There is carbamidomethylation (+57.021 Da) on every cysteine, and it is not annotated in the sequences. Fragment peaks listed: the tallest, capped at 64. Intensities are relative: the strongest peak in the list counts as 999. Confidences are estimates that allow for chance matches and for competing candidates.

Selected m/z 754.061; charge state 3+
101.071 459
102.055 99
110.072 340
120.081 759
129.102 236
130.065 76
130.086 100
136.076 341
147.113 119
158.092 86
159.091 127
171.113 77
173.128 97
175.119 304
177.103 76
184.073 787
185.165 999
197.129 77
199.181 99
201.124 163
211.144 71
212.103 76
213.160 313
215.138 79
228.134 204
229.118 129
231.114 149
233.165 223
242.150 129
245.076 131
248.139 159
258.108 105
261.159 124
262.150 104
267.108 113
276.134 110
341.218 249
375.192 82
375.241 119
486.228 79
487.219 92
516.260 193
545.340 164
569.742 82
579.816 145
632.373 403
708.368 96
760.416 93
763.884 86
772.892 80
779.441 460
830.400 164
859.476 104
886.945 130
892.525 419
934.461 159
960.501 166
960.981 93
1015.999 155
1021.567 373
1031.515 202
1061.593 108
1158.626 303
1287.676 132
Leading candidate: IVQFLDEQEHELFSGILSR
Probability: 0.99
Monoisotopic mass: 2259.1535 Da | Backbone bonds with an ion: 14 of 18 | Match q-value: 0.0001 | Source protein: Protein-lysine N-methyltransferase EFM4 (EFM4, Q7RWU0) | Protein's organism: Neurospora crassa | Observed mass: 2259.161 Da | Residues the ladder does not order: I1-V2, F4-L5, G15-L17
Identified fragments: 101.071 (immonium Q), 102.055 (immonium E), 110.072 (immonium H), 120.081 (immonium F), 158.092 (y1-NH3), 171.113 (int. GI), 173.128 (int. LS-CO), 175.119 (y1), 185.165 (a2), 201.124 (int. LS), 213.160 (b2), 228.134 (int. VQ), 229.118 (int. LD), 233.165 (int. FL-CO), 245.076 (int. DE), 248.139 (int. QF-CO), 258.108 (int. EQ), 261.159 (int. FL), 262.150 (y2), 267.108 (int. EH), 276.134 (int. QF), 341.218 (b3), 545.340 (y5), 579.816 (y10++), 632.373 (y6), 708.368 (y12++), 763.884 (y13-H2O++), 772.892 (y13++), 779.441 (y7), 830.400 (y14++), 892.525 (y8), 934.461 (b16-H2O++), 1015.999 (y17-NH3++), 1021.567 (y9), 1158.626 (y10), 1287.676 (y11)

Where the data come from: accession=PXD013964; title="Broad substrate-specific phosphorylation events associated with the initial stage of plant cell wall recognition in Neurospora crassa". Sample: Neurospora crassa. Sample details: strain: FGSC 2489; genotype: wild type; medium: Vogel's salts, pre-grown on 2% sucrose; treatment: glucomannodextrins; dose: 2 mM; time: 2 minute. Proteolysis: trypsin. MS instrument: Q Exactive.